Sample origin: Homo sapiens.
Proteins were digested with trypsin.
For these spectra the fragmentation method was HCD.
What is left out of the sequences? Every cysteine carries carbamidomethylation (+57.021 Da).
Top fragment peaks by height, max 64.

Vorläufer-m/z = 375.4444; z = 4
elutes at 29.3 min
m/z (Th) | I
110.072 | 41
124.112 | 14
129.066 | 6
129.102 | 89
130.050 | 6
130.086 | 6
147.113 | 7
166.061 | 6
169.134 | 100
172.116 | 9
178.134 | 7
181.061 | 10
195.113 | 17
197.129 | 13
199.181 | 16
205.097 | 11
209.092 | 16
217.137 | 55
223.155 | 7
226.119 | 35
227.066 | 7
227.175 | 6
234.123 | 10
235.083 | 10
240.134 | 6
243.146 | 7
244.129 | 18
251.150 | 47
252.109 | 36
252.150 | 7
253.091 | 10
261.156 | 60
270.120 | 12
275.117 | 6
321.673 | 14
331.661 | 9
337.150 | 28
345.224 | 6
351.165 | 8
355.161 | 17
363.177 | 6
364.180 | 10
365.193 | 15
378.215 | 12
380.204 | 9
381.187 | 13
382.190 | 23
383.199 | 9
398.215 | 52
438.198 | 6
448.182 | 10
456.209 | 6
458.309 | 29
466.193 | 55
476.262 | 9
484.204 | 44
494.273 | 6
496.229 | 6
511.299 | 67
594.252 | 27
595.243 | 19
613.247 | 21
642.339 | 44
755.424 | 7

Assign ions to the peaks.
ion	m/z
y_1	147.113
y_2	261.156
y_3	398.215
y_4	511.299
y_5	642.339
y_5++	321.673
y_6	755.424
y_6++	378.215
y_1-H2O	129.102
y_1-NH3	130.086
y_2-H2O	243.146
y_2-NH3	244.129
y_3-H2O	380.204
y_3-NH3	381.187
y_4-NH3	494.273
b_2-H2O	227.066
b_3-H2O	355.161
b_4-H2O	484.204
b_5-H2O	613.247
internal-LHN	365.193
internal-MLH	382.190
imm(H)	110.072

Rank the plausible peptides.
EDKEEILMLHNK
Probability correct: 99%

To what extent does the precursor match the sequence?
Calculated m/z: 375.4447; error: -0.8 ppm.

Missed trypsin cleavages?
Yes, 1: after K3.

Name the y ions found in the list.
y1, y2, y3, y4, y5 and y6.

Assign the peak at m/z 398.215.
The signal at m/z 398.215 is annotated y_3: the last 3 residues (HNK), charge 1+.